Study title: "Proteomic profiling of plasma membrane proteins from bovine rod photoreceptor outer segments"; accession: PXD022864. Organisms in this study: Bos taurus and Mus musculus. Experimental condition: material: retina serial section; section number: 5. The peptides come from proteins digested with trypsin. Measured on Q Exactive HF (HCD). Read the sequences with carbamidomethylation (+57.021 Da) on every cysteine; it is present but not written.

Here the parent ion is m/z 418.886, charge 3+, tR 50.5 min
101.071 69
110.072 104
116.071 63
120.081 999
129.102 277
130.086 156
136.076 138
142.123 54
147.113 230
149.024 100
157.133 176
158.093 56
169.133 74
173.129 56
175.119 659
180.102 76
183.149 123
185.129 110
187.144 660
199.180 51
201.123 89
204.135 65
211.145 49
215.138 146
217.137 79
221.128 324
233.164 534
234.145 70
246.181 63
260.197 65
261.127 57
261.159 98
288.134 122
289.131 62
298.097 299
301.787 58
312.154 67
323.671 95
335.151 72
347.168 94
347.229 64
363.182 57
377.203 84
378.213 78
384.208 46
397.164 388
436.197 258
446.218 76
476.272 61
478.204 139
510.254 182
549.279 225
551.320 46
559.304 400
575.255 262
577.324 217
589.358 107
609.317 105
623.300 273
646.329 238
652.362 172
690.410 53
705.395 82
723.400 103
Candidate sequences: {"CHVLVPLTCR": "99%"}
Molecular formula: C53H91N17O14S2; Explained intensity: 26%; Backbone bonds with an ion: 8 of 9; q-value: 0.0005
Labelled peaks: 110.072: H immonium, 158.093: y(1)-NH3, 175.119: y(1), 298.097: b(2), 323.671: y(5)++, 335.151: y(2), 397.164: b(3), 436.197: y(3), 510.254: b(4), 549.279: y(4), 609.317: b(5), 646.329: y(5)